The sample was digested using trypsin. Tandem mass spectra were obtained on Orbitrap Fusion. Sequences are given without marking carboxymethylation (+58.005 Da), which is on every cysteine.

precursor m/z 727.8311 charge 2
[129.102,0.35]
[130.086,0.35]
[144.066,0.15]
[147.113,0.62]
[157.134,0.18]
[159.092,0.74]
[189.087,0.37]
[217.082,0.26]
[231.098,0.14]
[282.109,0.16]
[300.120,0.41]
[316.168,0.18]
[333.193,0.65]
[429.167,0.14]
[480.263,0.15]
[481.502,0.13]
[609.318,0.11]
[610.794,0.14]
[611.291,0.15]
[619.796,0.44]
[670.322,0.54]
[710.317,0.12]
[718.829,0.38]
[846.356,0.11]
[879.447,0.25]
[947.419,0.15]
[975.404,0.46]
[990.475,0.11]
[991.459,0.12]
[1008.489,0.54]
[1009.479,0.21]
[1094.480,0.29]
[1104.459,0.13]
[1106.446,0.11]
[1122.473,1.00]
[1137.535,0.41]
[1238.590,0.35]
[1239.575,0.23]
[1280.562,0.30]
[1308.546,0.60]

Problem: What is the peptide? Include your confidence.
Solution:
1) DTTEENREFWK (0.99)

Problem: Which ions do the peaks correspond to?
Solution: 1122.47 = b9, 159.09 = immonium W, 333.19 = y2, 147.11 = y1, 1308.55 = b10, 670.32 = y10^2, 1008.49 = y7, 975.40 = b8, 619.80 = y9^2, 300.12 = b3-H2O, 1137.54 = y8, 718.83 = precursor-H2O^2, 189.09 = a2, 1238.59 = y9, 129.10 = y1-H2O, 130.09 = y1-NH3, 1280.56 = a10, 1094.48 = a9, 217.08 = b2, 879.45 = y6, 316.17 = y2-NH3, 480.26 = y3, 611.29 = y9-H2O^2 isotope, 429.17 = b4-H2O, 610.79 = y9-H2O^2, 231.10 = internal-TE, 1104.46 = b9-H2O, 991.46 = y7-NH3, 990.48 = y7-H2O, 846.36 = b7

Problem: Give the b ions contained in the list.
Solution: b2, b7, b8, b9 and b10.

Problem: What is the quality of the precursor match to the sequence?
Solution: With a calculated m/z of 727.8310, the error comes to +0.2 ppm.

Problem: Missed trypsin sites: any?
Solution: Count: 1. Location: after R7.